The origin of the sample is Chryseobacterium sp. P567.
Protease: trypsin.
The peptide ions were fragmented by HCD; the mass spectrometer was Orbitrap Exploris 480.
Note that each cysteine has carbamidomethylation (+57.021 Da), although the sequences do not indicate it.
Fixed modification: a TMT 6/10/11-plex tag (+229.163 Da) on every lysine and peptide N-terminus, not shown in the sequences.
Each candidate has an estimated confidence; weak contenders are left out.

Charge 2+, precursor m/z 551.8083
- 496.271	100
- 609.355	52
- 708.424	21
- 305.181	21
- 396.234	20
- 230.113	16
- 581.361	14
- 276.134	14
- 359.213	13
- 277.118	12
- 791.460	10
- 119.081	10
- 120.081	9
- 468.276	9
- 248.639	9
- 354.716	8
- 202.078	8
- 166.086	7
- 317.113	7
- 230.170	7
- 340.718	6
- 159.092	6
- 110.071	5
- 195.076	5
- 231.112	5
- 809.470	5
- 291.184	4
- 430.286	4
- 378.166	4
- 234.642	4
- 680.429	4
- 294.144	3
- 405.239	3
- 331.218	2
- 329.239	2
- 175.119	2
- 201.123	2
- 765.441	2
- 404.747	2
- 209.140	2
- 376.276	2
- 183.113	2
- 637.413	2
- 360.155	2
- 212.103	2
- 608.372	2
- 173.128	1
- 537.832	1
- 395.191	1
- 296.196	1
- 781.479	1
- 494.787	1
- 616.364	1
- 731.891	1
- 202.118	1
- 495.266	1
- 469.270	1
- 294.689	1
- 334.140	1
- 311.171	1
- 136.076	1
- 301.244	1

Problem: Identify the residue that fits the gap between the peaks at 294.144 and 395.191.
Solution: A residue mass of 101.048, that of threonine (T), matches the observed gap of 101.047.

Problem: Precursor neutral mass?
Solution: Evaluating 2 × (m/z − 1.00728) gives 1101.602 Da.

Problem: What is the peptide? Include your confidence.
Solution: EHIVTQF
Estimated probability: 0.98

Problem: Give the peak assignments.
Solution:
b2+	496.271
b3+	609.355
b4+	708.424
b5-H2O++	396.234
internal TQ	230.113
a3+	581.361
y2-H2O+	276.134
b1+	359.213
y2-NH3+	277.118
b5-H2O+	791.460
F immonium	120.081
a2+	468.276
b4++	354.716
y1+	166.086
intact tag	230.170
H immonium	110.071
b5+	809.470
y3-NH3+	378.166
a4+	680.429
y2+	294.144
b5++	405.239
a1+	331.218
internal VT	201.123
internal VT-H2O	183.113
internal TQ-H2O	212.103
internal VT-CO	173.128
y3+	395.191
a5+	781.479
internal TQ-CO	202.118
b6++	469.270

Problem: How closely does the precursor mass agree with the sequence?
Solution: Calculated m/z: 551.8084; error: -0.1 ppm.

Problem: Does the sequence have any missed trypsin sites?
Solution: There are none.

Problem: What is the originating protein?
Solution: TonB-dependent receptor (EG352_20275, A0AAD0Z3Y7, Chryseobacterium indologenes), residues 300 to 306; the same sequence is also encoded elsewhere (other genes: 1).